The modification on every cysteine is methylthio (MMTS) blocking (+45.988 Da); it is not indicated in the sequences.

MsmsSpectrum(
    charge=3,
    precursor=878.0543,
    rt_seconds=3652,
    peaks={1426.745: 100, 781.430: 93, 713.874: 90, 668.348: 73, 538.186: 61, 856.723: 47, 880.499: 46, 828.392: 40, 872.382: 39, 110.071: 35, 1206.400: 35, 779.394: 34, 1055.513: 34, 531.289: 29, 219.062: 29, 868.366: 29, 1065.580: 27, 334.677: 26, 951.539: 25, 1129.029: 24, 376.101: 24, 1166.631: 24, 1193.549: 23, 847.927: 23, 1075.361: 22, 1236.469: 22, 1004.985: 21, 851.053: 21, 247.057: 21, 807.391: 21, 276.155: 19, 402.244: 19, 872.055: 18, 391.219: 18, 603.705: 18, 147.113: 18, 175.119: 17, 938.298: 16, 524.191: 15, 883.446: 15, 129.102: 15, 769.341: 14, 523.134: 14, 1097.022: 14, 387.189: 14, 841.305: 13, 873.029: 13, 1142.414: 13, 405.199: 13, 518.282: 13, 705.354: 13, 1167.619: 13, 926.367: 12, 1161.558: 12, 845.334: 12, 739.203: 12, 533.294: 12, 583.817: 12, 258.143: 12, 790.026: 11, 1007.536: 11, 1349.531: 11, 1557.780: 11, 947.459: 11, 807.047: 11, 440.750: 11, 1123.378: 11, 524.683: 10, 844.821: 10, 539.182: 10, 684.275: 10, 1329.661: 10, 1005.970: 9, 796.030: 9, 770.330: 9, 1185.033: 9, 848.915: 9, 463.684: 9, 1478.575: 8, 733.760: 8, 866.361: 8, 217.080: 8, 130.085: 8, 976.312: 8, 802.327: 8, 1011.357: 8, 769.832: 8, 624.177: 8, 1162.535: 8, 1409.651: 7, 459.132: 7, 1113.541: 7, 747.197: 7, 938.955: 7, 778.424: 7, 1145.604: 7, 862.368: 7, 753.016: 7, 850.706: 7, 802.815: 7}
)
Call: CPEM(ox)TDQAHMPYTNAVIHEVQR
Reliability: fairly high, 95%
PTMs: oxidation on M4
Molecular formula: C109H170N32O36S4
Share of listed intensity explained: 69%
Bond coverage: 18 of 21
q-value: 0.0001
Marked peaks:
mz,ion
175.119,y1
402.244,y3
531.289,y4
668.348,y5
334.677,y5++
781.430,y6
391.219,y6++
880.499,y7
440.750,y7++
951.539,y8
1065.580,y9
533.294,y9++
1166.631,y10
583.817,y10++
1426.745,y12
713.874,y12++
1557.780,y13
779.394,y13++
847.927,y14++
883.446,y15++
947.459,y16++
1004.985,y17++
1055.513,y18++
1129.029,y19++
753.016,y19+++
1193.549,y20++
796.030,y20+++
247.057,b2
376.101,b3
523.134,b4
624.177,b5
739.203,b6
938.298,b8
1075.361,b9
538.186,b9++
1206.400,b10
603.705,b10++
733.760,b12++
841.305,b14++
926.367,b16++
705.354,y12-NH3++
938.955,y16-NH3++
1097.022,y19-CH4SO++
1185.033,y20-NH3++
219.062,a2
856.723,precursor-CH4SO+++
872.055,precursor-H2O+++
872.382,precursor-NH3+++
217.080,internal-TD
110.071,H immonium

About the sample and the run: Organism of origin: Rattus norvegicus. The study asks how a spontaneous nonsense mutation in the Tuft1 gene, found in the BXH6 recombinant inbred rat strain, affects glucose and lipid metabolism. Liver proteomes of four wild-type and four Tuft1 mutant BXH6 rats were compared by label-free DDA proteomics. Conditions of this sample: strain: BXH6 recombinant inbred; material: liver; genotype: Tuft1 nonsense mutant. Proteolysis: trypsin. How were the spectra acquired? On Orbitrap Exploris 480, using HCD.